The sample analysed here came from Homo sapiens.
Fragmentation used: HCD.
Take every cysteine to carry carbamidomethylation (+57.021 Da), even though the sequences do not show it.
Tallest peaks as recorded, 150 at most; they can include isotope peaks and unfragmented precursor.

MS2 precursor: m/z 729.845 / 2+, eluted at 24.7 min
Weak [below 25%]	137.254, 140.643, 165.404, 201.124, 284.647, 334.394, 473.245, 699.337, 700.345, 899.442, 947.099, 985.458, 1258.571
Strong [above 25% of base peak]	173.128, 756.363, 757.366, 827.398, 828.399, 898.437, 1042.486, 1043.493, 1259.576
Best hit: TVSEGSAAGPEGSGPR - near certain
Modifications: none
Intensity explained: 88%
From protein: Zinc finger protein 524 (ZNF524, Q96C55)
Residues: 95-110
Protein's organism: Homo sapiens
Fragment annotation:
mz,ion
473.245,y5
699.337,y7
756.363,y8
827.398,y9
898.437,y10
985.458,y11
1042.486,y12
1258.571,y14
201.124,b2
173.128,a2
700.345,y7 isotope
757.366,y8 isotope
828.399,y9 isotope
899.442,y10 isotope
1043.493,y12 isotope